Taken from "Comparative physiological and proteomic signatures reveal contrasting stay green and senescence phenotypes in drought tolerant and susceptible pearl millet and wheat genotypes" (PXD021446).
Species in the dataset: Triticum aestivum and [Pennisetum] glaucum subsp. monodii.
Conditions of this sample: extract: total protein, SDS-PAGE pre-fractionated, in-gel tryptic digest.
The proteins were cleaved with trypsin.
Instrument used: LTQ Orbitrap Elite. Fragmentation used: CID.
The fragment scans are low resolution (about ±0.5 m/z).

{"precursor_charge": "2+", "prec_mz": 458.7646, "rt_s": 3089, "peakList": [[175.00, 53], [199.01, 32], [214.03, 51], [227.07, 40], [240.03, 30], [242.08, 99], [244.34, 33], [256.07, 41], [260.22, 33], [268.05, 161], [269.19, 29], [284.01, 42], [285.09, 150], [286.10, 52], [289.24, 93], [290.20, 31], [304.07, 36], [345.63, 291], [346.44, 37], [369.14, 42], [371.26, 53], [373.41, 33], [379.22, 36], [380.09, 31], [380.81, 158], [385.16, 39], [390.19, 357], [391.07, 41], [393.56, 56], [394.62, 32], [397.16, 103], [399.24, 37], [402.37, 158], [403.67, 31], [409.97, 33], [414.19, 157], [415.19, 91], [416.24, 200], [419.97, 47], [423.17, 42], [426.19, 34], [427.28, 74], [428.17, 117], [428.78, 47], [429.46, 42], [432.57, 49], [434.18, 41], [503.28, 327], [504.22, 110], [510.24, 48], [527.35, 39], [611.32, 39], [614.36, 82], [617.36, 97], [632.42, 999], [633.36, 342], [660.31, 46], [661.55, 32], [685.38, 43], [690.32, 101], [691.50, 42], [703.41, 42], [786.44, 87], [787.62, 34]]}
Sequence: IK(carb)EITGGR 90%
Chemical formula: C38H69N13O13 | Precursor error: +0.9 ppm | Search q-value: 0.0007 | Measured neutral mass: 915.515 Da | Residues the ladder does not order: none
Fragment assignments: 632.42 y_6; 390.19 y_4; 633.36 y_6 isotope; 503.28 y_5; 268.05 b_2-NH3; 402.37 y_7^2; 414.19 b_3; 285.09 b_2; 504.22 y_5 isotope; 397.16 b_3-NH3; 289.24 y_3; 786.44 y_7-NH3; 614.36 y_6-H2O; 175.00 y_1; 510.24 b_4-NH3; 685.38 b_6; 391.07 y_4 isotope; 611.32 b_5-NH3; 527.35 b_4; 787.62 y_7-NH3 isotope